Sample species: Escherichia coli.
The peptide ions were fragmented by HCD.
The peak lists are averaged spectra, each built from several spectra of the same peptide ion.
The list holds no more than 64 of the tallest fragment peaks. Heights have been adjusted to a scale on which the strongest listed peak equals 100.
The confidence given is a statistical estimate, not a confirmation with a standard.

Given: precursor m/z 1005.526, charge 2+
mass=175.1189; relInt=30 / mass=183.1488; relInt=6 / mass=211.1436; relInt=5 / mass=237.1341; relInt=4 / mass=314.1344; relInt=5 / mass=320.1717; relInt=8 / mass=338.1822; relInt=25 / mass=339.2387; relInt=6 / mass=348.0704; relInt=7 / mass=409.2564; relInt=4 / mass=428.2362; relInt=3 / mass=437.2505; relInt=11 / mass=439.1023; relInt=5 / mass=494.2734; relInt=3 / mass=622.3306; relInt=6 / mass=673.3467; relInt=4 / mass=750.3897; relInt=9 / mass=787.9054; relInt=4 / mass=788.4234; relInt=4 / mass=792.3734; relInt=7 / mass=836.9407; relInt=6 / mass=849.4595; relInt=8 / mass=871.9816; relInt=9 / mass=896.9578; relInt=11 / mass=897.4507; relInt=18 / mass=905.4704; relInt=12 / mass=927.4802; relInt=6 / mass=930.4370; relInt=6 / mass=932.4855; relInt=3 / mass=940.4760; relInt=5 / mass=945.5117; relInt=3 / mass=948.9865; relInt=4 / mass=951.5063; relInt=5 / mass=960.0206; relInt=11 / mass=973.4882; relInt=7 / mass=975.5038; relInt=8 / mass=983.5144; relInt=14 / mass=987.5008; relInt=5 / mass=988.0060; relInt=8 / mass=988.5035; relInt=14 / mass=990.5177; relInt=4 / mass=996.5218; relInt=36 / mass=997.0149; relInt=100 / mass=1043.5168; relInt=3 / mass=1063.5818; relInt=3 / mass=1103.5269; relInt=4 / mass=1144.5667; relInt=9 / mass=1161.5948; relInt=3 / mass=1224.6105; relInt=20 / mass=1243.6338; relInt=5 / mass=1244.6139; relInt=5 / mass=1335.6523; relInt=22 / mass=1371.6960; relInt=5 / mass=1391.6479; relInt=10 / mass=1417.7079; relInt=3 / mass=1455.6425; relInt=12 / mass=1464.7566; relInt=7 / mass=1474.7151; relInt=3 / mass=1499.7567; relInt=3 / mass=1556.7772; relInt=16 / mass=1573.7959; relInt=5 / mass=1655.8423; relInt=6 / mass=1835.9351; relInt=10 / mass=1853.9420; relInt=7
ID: LSHVGQQVTLC[Carbamidomethyl]GWVNRR
Probability: 99%
PTMs: carbamidomethylation on C11
Elemental formula: C86H140N30O24S
Matched intensity: 61%
From protein: Aspartate--tRNA ligase (aspS, P21889)
Stretches of unproven order: T9-L10, C11-R16
Fragment assignments: 175.12 (y1), 237.13 (HV internal), 320.17 (b3-H2O), 338.18 (b3), 409.26 (a4), 428.24 (y3-NH3), 437.25 (b4), 494.27 (b5), 622.33 (b6), 750.39 (b7), 836.94 (y14++), 849.46 (b8), 896.96 (y15-NH3++), 897.45 (y15-NH3++ 13C), 905.47 (y15++), 930.44 (y7-NH3), 940.48 (y16-NH3++), 948.99 (y16++), 996.52 (p-H2O++), 997.01 (p-NH3++), 1043.52 (y8-NH3), 1063.58 (b10), 1144.57 (y9-NH3), 1161.59 (y9), 1243.63 (y10-NH3), 1371.70 (y11-NH3), 1499.76 (y12-NH3), 1556.78 (y13-NH3), 1573.80 (y13), 1655.84 (y14-NH3), 1835.94 (b16)